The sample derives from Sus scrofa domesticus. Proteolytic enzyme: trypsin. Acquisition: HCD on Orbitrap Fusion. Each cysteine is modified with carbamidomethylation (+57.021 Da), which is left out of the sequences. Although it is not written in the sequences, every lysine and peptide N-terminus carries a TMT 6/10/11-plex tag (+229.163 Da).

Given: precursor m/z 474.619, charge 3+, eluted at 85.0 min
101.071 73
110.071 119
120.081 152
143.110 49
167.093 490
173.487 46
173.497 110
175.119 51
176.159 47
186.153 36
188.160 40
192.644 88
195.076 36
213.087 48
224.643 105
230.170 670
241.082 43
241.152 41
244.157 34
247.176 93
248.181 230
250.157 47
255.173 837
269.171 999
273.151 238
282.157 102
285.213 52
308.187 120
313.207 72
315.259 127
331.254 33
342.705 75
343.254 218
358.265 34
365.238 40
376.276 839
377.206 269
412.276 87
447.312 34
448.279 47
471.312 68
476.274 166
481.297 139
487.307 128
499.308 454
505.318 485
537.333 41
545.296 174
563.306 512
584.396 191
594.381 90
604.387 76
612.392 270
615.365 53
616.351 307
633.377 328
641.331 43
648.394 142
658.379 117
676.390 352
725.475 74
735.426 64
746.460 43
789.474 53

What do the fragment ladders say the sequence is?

Precursor m/z 474.619, charge 3+, neutral mass 1420.835 Da.

We read the y series from the C-terminus, starting from water plus a proton (19.018):
y1 376.276: +357.258 = K(+229.16)
y2 505.318: +129.042 = E
y3 633.377: +128.059 = Q
y4 746.460: +113.083 = L/I
Difference between MH+ and the last y ion: 675.38 = an unread stretch

b series | from N-terminus | start H+ (1.007):
b1 377.206: +376.199 = M(+15.99) with the terminal +229.16
b2 476.274: +99.068 = V
b3 563.306: +87.032 = S
b4 676.390: +113.084 = L/I
b5 789.474: +113.084 = L/I
From the last b ion to the whole peptide (MH+, less water): 614.36 = an unread stretch

The matched peptide reads M[+15.9949]VSLLQEK and has a calculated mass of 1420.837 Da. The masses do not tell L from I, so that choice is not read from the ladders.

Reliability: secure
Annotated peaks: 376.28 y1; 230.17 intact tag; 563.31 b3; 505.32 y2; 499.31 b3-CH4SO; 676.39 b4; 633.38 y3; 616.35 y3-NH3; 612.39 b4-CH4SO; 377.21 b1; 545.30 b3-H2O; 476.27 b2; 648.39 a4; 487.31 y2-H2O; 308.19 y3-H2O(2+); 658.38 b4-H2O; 412.28 b2-CH4SO; 725.48 b5-CH4SO; 101.07 immonium Q; 789.47 b5; 615.37 y3-H2O; 448.28 a2; 746.46 y4; 358.27 y1-H2O; 244.16 y2-H2O(2+)